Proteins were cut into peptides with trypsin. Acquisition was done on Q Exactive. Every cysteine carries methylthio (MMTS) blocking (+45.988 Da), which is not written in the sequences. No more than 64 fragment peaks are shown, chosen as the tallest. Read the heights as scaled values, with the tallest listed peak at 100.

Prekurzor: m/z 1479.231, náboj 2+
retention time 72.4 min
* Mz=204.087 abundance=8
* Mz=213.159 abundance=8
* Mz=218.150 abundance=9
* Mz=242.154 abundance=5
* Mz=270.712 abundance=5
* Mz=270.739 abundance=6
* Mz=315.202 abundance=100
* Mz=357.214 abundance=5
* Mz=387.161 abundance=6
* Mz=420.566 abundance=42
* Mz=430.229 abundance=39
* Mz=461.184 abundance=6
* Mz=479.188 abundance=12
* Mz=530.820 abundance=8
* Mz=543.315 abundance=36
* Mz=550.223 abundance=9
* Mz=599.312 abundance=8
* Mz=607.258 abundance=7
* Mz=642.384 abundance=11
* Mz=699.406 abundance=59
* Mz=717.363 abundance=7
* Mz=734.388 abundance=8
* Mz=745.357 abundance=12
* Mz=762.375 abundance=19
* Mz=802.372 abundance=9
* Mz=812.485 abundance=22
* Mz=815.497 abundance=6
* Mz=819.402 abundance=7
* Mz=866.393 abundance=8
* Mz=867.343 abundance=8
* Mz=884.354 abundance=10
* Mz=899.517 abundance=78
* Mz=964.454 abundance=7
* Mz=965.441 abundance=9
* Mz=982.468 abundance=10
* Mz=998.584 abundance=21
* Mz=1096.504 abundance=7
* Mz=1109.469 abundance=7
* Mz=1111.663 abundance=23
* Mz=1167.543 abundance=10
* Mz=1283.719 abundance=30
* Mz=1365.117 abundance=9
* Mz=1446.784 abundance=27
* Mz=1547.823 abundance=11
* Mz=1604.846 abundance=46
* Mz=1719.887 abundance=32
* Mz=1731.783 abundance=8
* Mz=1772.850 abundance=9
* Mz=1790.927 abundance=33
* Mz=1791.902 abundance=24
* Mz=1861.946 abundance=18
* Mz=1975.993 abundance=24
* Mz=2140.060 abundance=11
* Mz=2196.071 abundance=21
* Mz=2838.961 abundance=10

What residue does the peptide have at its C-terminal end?
Lysine (K).

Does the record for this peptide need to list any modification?
No, none.

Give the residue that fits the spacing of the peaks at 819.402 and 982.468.
It works out to 163.066, which fits tyrosine (Y) (residue mass 163.063).

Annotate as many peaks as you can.
218.15 y2+ +AK, 315.20 y3+ +P, 430.23 y4+ +D, 543.32 y5+ +L, 642.38 y6+ +V, 699.41 y7+ +G, 812.49 y8+ +L, 899.52 y9+ +S, 998.58 y10+ +V, 1111.66 y11+ +L, 1283.72 y13+ +GD, 1446.78 y14+ +Y, 1547.82 y15+ +T, 1604.85 y16+ +G, 1719.89 y17+ +D, 1790.93 y18+ +A, 1861.95 y19+ +A, 1975.99 y20+ +N, 2196.07 y22+ +GY, 213.16 b2+ +VL, 599.31 b7+, 762.38 b8+ +Y, 819.40 b9+ +G, 982.47 b10+ +Y, 1096.50 b11+ +N, 1167.54 b12+ +A, 1731.78 b18+, 745.36 b8-NH3+, 802.37 b9-NH3+, 964.45 b10-H2O+, 965.44 b10-NH3+, 357.21 internal VSLG

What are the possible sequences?
VLAGSGNYGYNAADGTYGDLVSLGVLDPAK (0.99)

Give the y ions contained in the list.
y2, y3, y4, y5, y6, y7, y8, y9, y10, y11, y13, y14, y15, y16, y17, y18, y19, y20 and y22.

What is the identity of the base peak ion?
m/z 315.202 corresponds to y3+, i.e. the last 3 residues (PAK), charge 1+.

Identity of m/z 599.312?
Assignment for m/z 599.312: b7+, i.e. the first 7 residues (VLAGSGN), charge 1+.